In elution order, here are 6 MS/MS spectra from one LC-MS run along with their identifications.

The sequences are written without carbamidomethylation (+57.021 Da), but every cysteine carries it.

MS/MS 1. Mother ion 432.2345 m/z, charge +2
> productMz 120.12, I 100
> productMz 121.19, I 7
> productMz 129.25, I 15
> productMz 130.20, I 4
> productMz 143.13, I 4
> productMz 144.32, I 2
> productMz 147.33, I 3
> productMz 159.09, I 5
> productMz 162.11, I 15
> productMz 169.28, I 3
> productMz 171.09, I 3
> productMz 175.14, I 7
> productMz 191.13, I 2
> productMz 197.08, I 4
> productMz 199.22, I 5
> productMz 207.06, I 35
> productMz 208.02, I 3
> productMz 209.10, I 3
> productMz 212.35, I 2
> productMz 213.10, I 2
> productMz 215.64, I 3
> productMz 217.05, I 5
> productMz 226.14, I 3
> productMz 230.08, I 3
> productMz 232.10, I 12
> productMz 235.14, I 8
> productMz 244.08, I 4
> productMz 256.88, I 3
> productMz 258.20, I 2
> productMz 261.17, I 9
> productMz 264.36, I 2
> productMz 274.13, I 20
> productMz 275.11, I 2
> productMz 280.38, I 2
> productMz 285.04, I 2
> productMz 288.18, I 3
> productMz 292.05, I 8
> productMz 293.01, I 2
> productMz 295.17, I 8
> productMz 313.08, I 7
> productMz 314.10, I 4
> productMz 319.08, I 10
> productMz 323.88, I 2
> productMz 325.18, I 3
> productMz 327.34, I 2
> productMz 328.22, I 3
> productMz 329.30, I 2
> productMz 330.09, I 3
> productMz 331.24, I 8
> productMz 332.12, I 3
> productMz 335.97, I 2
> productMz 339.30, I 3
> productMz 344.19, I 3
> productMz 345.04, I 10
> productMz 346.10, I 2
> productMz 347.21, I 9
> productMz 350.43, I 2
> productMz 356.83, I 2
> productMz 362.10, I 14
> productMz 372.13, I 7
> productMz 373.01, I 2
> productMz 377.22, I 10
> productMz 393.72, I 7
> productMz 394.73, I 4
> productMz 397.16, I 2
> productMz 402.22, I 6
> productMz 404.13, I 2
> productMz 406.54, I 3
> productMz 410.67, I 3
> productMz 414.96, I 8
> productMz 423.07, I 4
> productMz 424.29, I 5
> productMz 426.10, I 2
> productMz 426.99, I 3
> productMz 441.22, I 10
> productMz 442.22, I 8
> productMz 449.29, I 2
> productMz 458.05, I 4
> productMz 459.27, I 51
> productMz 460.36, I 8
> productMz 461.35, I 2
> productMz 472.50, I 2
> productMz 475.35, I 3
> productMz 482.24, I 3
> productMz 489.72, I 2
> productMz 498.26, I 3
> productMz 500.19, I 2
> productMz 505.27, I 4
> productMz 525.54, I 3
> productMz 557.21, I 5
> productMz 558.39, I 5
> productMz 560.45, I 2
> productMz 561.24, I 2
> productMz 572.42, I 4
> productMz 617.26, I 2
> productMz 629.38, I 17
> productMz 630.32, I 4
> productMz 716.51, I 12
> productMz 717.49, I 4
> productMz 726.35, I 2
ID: FSGLPTNK
ID confidence: 99%
Fragment matches: 207.06 a2 | 235.14 b2 | 261.17 y2 | 274.13 b3-H2O | 292.05 b3 | 344.19 y3-H2O | 362.10 y3 | 377.22 a4 | 441.22 y4-H2O | 459.27 y4 | 460.36 y4 isotope | 572.42 y5 | 629.38 y6 | 630.32 y6 isotope | 716.51 y7

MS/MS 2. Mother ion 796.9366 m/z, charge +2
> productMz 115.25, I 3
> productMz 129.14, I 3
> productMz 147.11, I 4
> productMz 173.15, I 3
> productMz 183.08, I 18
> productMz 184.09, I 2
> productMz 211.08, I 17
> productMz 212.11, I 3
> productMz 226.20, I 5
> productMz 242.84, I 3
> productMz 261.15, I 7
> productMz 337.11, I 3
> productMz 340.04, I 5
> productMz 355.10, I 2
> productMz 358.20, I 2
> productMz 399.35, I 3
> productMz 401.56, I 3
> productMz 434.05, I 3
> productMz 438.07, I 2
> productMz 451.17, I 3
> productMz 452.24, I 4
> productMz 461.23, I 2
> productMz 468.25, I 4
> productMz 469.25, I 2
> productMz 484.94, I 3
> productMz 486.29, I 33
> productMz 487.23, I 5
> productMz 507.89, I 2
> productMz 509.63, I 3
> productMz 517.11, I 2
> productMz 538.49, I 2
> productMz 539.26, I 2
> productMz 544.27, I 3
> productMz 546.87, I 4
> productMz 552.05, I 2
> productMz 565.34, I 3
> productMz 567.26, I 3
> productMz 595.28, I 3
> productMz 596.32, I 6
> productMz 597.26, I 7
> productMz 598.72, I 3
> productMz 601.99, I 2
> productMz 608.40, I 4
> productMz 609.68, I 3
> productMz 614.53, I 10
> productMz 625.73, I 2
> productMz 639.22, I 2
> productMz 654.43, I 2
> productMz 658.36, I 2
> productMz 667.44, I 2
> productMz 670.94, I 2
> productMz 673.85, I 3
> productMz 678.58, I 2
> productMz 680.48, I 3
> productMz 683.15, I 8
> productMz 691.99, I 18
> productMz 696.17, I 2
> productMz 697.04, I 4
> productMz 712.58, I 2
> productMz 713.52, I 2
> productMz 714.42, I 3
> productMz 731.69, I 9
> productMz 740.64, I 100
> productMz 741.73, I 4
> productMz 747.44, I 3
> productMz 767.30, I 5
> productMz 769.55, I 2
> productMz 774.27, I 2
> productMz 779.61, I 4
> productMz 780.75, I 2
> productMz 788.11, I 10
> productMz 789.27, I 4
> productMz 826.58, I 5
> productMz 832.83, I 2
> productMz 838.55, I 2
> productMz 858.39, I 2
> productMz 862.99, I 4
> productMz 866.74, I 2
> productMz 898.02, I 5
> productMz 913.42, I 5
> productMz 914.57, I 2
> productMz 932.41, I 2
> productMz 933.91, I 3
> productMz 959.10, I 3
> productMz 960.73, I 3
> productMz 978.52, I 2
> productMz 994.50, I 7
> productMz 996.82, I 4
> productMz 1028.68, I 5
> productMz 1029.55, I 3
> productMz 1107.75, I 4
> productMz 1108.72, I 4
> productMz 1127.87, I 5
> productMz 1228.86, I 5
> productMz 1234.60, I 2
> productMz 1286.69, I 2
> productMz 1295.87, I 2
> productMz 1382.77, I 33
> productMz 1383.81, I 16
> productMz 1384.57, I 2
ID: LPPGTVDSLVQPQNK
ID confidence: 99%
Fragment matches: 129.14 y1-H2O | 147.11 y1 | 183.08 a2 | 211.08 b2 | 261.15 y2 | 468.25 y4-H2O | 486.29 y4 | 487.23 y4 isotope | 565.34 b6 | 596.32 y5-H2O | 597.26 y5-NH3 | 614.53 y5 | 680.48 b7 | 691.99 y13^2 | 713.52 y6 | 731.69 y14-H2O^2 | 740.64 y14^2 | 767.30 b8 | 788.11 parent-H2O^2 | 826.58 y7 | 913.42 y8 | 914.57 y8 isotope | 1028.68 y9 | 1029.55 y9 isotope | 1107.75 b11 | 1382.77 y13 | 1383.81 y13 isotope

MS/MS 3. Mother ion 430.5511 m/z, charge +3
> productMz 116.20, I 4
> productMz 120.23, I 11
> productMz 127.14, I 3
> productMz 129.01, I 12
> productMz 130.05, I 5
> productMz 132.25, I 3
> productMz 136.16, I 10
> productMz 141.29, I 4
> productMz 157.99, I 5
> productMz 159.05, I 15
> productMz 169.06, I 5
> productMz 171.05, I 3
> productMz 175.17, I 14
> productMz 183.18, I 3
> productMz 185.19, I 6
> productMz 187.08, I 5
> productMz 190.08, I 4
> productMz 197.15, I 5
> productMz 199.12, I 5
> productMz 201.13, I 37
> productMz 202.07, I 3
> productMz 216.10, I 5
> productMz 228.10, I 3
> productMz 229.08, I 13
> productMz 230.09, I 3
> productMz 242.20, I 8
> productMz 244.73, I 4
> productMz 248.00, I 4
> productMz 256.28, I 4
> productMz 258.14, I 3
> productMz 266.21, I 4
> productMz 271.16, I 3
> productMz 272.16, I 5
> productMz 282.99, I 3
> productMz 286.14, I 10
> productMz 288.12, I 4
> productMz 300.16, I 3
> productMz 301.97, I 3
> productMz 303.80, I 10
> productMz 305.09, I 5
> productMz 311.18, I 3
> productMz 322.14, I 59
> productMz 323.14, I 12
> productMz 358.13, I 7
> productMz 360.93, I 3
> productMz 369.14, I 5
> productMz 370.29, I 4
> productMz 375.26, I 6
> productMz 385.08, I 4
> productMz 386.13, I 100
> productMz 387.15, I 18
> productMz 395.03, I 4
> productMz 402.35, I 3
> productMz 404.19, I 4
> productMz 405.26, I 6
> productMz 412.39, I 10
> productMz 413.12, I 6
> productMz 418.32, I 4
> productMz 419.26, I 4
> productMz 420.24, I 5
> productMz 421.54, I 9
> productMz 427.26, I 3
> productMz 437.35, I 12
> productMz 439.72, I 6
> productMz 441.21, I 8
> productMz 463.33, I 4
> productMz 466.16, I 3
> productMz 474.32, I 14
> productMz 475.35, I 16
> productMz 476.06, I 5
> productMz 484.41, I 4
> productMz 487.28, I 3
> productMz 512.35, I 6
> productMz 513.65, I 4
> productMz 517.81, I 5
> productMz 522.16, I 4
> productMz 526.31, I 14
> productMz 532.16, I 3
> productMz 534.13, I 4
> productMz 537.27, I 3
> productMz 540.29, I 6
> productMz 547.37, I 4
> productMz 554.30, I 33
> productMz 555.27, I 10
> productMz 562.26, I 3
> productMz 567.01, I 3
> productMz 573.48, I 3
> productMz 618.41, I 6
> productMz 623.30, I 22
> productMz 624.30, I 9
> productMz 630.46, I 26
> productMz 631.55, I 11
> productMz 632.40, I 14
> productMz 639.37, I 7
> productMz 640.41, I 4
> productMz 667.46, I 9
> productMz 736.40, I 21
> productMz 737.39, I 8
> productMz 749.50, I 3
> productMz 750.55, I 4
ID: RDNPALWDFR
ID confidence: 99%
Fragment matches: 120.23 imm. F | 159.05 imm. W | 175.17 y1 | 242.20 b4^2 | 272.16 b2 | 322.14 y2 | 386.13 b3 | 387.15 b3 isotope | 437.35 y3 | 554.30 b5 | 555.27 b5 isotope | 623.30 y4 | 624.30 y4 isotope | 667.46 b6 | 736.40 y5 | 737.39 y5 isotope

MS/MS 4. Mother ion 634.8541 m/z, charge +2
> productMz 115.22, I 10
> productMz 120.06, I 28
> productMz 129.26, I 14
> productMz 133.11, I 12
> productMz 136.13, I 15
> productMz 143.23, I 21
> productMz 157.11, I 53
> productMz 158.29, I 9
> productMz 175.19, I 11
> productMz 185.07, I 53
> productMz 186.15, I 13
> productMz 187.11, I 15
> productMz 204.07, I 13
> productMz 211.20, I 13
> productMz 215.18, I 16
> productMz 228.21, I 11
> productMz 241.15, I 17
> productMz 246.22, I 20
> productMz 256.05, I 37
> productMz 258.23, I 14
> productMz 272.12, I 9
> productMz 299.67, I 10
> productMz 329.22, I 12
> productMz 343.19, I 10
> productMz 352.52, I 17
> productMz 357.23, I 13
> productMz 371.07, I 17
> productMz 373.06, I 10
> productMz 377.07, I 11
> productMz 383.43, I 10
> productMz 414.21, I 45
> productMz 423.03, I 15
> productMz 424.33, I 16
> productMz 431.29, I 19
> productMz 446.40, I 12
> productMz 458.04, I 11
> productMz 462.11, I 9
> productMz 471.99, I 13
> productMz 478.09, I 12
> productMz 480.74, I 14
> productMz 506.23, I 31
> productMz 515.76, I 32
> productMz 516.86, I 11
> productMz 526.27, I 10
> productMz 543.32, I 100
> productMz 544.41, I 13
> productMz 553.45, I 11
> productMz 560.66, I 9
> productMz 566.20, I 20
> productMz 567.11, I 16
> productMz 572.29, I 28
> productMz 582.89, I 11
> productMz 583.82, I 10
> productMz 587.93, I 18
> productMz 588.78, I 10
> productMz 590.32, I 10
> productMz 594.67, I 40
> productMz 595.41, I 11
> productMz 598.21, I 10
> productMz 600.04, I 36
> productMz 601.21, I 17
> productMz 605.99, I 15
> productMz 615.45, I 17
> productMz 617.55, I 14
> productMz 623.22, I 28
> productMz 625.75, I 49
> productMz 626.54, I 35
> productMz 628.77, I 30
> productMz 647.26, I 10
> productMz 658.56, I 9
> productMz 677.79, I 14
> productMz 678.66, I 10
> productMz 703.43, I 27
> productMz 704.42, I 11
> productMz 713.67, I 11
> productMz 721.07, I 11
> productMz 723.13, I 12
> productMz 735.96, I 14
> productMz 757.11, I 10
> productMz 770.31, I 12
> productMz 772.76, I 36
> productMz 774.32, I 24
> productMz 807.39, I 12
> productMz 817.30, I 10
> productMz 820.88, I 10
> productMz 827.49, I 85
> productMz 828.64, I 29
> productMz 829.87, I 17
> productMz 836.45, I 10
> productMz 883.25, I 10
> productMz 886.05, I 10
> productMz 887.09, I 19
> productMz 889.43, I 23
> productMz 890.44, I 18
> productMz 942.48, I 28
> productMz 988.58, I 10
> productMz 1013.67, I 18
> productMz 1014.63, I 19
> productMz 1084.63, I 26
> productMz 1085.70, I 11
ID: LAAADPLWNGLK
ID confidence: 95%
Runners-up: LAAADPLWNLGK (5%)
These differ by one swap of neighbours.
Fragment matches for the first candidate: 157.11 a2 | 185.07 b2 | 228.21 a3 | 256.05 b3 | 431.29 y4 | 625.75 parent-H2O^2 | 827.49 y7 | 828.64 y7 isotope | 942.48 y8 | 1013.67 y9 | 1084.63 y10 | 1085.70 y10 isotope

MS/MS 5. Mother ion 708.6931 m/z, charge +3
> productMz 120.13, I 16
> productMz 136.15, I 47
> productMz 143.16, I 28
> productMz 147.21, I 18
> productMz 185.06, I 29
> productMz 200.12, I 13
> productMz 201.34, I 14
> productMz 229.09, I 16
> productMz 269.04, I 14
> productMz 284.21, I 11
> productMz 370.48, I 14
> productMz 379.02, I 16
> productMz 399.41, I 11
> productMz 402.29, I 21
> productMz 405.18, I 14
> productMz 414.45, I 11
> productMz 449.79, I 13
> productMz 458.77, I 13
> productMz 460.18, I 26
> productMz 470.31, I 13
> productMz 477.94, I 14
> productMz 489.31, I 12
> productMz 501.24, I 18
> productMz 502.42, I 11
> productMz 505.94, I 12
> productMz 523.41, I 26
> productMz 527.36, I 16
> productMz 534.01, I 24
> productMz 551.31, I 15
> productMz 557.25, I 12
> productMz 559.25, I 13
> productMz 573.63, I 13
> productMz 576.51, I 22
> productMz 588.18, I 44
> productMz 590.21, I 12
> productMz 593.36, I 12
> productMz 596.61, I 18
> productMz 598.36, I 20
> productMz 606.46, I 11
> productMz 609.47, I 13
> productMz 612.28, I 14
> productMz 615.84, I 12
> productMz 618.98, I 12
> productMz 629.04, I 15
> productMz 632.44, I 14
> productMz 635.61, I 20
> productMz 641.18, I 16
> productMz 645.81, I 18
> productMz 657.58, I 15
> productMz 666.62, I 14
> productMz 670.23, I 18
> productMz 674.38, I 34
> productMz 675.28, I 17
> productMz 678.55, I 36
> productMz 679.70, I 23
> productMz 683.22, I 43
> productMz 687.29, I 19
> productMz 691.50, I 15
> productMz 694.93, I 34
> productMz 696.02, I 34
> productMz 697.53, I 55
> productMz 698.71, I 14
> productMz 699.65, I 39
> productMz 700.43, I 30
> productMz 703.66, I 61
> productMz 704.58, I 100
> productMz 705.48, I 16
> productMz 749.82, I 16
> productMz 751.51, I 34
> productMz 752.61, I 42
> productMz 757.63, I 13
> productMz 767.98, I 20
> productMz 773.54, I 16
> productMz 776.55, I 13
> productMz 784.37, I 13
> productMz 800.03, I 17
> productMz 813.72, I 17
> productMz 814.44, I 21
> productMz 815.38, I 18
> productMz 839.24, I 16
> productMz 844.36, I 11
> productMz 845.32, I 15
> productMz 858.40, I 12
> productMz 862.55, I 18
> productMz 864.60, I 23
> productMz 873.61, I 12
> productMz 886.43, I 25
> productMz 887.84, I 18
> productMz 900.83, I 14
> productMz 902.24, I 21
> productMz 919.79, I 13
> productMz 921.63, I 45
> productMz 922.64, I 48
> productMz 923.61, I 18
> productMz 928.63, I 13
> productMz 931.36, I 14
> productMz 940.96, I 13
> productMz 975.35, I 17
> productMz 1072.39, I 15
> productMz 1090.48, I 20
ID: TEGSLCDVGGNIGIYSVLAAK
ID confidence: 90%
Fragment matches: 136.15 imm. Y | 147.21 y1 | 402.29 y4 | 470.31 b5-H2O | 501.24 y5 | 588.18 y6 | 678.55 b14-H2O^2 | 751.51 y7 | 864.60 y8 | 921.63 y9 | 1090.48 b11

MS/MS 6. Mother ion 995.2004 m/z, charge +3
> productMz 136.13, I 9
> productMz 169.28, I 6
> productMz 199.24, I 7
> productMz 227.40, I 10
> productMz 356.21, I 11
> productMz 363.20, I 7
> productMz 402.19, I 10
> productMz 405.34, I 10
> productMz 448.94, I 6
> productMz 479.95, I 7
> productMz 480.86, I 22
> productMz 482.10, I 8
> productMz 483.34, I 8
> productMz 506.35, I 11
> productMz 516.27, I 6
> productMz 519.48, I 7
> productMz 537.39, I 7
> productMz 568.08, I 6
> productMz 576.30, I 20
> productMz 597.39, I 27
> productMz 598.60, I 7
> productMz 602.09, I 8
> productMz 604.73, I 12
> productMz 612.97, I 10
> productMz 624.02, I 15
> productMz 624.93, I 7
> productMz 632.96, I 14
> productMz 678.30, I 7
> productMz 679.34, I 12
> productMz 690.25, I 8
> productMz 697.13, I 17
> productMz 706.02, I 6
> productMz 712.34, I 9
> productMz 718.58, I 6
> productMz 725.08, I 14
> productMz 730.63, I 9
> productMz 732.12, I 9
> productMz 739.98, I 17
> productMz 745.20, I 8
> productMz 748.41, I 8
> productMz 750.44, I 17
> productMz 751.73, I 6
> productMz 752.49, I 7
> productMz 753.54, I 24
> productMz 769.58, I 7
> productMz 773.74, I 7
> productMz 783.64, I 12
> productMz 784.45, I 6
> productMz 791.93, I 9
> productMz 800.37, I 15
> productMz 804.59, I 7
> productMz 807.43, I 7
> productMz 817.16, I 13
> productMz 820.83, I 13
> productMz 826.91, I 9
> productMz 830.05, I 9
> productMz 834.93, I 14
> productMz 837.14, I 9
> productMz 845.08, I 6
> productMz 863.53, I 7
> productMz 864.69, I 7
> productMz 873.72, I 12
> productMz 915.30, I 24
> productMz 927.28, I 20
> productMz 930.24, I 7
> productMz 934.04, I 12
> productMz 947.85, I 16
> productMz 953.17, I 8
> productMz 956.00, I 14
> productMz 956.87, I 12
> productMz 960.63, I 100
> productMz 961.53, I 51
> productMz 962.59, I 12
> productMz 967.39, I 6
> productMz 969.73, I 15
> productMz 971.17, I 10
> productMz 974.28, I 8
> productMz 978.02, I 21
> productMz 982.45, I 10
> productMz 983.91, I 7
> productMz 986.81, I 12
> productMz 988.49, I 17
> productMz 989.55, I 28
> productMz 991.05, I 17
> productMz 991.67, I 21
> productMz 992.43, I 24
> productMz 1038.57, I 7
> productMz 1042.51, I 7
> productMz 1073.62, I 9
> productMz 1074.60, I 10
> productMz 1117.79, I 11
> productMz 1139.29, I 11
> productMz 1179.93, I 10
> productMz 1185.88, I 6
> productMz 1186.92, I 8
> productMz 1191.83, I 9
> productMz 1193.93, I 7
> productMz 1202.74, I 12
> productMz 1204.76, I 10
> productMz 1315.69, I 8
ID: IIAGNASRPLAEAIAGYLELPLANCMVR
ID confidence: 99%
Fragment matches: 136.13 imm. Y | 199.24 a2 | 405.34 y3 | 480.86 y8^2 | 537.39 y9^2 | 597.39 b12^2 | 602.09 y10^2 | 632.96 b13^2 | 679.34 y5 | 725.08 b15^2 | 739.98 y12^2 | 750.44 y6 | 753.54 b16^2 | 783.64 b8 | 784.45 b8 isotope | 834.93 b17^2 | 956.00 b19^2 | 960.63 y17^2 or y8 | 989.55 parent-H2O^3 | 1073.62 y9 | 1117.79 b22^2 | 1202.74 y10 | 1315.69 y11

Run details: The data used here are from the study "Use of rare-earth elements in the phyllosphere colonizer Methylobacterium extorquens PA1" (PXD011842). Taxon: Methylorubrum extorquens PA1. The sample: strain: PA1; material: bacterial cells; setting: in planta (Arabidopsis thaliana phyllosphere). Peptides were generated by digestion with trypsin. Data were collected with HCD fragmentation on Orbitrap Fusion. Expect fragment mass errors of up to 0.5 m/z.